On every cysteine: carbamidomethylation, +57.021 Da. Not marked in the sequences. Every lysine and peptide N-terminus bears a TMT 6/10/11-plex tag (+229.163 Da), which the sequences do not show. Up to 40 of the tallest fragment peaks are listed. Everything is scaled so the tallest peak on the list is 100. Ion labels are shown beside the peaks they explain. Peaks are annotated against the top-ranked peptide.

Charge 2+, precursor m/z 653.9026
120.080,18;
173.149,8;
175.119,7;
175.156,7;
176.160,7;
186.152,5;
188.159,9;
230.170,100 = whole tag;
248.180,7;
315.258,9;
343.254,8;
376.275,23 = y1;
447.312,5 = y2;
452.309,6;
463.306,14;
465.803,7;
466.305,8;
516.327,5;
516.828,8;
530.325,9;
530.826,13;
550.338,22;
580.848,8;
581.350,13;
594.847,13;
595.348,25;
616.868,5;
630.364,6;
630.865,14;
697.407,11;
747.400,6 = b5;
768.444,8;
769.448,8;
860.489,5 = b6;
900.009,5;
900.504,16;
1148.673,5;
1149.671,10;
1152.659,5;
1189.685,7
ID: TESSLLAK
Reliability: 90%
Close rivals: n/a
Elemental formula: C52[13C]8H105N11[15N]2O18; Precursor error: -0.2 ppm; Cleavages seen: 3 of 7; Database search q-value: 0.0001; Protein match: Dual specificity protein kinase TTK (TTK, P33981); Location: 360-367; Taxon: Homo sapiens; Residues the ladder does not order: T1-L5

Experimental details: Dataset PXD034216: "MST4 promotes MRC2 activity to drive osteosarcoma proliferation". The sample analysed here came from Homo sapiens. The sample: strain: SaOS-2; material: osteosarcoma cells; tmt mix: MST4 overexpression and empty vector control, three replicates each. Digestion was done with trypsin. The instrument in this experiment was Orbitrap Fusion; ions were fragmented by HCD.